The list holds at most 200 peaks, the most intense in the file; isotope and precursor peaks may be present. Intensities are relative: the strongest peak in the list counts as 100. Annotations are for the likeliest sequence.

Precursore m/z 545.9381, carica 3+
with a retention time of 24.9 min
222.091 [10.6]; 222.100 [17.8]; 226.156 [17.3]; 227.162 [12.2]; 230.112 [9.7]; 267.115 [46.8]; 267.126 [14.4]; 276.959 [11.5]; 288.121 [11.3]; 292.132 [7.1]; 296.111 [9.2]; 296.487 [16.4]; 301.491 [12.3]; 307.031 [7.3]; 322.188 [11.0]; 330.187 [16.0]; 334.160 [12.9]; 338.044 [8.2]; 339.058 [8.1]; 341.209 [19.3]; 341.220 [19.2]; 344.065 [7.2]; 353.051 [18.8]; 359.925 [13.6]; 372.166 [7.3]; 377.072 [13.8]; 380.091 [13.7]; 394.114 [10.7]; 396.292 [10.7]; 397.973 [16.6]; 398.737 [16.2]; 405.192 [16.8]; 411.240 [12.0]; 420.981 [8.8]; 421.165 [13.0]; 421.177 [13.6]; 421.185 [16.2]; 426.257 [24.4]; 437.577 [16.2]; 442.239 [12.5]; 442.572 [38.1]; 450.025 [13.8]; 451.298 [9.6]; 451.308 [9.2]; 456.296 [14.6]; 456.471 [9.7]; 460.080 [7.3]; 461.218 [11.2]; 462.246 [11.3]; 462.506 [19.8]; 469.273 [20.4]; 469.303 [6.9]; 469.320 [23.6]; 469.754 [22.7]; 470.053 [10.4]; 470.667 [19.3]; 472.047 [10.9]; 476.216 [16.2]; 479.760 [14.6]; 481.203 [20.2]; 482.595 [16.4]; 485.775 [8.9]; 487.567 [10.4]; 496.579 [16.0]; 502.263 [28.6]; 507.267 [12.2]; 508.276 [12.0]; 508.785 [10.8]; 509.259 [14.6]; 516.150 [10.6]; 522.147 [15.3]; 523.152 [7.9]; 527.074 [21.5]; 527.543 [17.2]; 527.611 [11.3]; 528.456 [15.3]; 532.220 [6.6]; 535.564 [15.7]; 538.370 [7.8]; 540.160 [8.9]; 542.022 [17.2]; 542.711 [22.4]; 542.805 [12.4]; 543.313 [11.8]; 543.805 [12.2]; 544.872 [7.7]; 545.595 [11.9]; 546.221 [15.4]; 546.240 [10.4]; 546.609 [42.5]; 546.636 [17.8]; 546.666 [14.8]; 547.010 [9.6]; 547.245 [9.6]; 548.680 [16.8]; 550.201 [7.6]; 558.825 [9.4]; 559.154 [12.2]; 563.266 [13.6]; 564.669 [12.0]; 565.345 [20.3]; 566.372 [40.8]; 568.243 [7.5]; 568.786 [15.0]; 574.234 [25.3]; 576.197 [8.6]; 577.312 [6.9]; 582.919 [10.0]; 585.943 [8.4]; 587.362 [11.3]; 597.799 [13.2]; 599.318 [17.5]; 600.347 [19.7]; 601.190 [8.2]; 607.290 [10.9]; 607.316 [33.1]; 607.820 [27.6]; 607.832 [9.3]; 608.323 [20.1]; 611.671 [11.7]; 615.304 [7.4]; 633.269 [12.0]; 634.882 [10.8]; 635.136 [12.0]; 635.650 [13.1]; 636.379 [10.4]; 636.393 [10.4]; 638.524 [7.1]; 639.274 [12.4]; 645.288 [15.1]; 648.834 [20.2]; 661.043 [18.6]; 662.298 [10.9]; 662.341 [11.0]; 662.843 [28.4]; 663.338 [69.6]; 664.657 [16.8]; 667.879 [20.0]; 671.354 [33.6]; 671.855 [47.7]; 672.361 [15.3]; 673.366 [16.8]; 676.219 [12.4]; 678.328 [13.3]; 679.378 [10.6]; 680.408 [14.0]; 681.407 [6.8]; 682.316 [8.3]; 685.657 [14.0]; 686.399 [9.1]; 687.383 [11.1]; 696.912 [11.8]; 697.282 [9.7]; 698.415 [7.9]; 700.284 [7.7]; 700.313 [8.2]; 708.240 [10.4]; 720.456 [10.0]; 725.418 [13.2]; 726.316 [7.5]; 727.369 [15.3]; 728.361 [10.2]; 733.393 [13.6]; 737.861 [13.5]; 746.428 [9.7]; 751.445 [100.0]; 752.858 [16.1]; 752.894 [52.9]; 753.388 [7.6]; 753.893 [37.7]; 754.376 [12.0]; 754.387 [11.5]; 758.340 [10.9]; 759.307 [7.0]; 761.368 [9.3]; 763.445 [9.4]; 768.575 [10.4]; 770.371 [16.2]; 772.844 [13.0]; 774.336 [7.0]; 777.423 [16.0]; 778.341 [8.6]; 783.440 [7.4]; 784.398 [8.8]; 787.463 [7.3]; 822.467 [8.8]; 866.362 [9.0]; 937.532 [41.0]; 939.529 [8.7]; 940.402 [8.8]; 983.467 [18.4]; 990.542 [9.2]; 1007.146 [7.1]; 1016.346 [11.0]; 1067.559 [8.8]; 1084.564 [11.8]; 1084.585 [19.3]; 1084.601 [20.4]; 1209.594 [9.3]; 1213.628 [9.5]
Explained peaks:
226.156 → y2-H2O
267.115 → a2
341.220 → y3
405.192 → FWA internal
411.240 → ANPK internal
421.177 → YQE internal
451.308 → y4-H2O
469.273 → y8^2+
469.320 → y4
502.263 → y12^3+
542.805 → y9^2+
566.372 → y5
568.243 → YQEF internal
607.316 → y10^2+
607.820 → y10^2+ iso1
608.323 → y10^2+ iso2
662.341 → y11-H2O^2+
662.843 → y11-NH3^2+
671.354 → y11^2+
671.855 → y11^2+ iso1
672.361 → y11^2+ iso2
680.408 → y6
681.407 → y6 iso1
751.445 → y7
752.894 → y12^2+
753.388 → y12^2+ iso1
937.532 → y8
1067.559 → y9-NH3
1084.601 → y9
1213.628 → y10
Candidate peptides:
* MYQEFWANPKPKP (prob. 99%)
Chemical formula: C78H110N18O19S | Monoisotopic mass: 1634.7915 Da | Error: +0.6 ppm | Intensity explained: 25% | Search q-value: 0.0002 | Protein match: HIG1 domain family member 1A, mitochondrial (Higd1a, Q9JLR9) | Protein positions: 83-95 | Species: Mus musculus | Residues the ladder does not order: P11-P13

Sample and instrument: The sample derives from Mus musculus. The sample: material: liver; extract: endogenous peptide extract. Keep in mind that nobody digested this sample with a protease before measuring it. The measurements were made on timsTOF HT.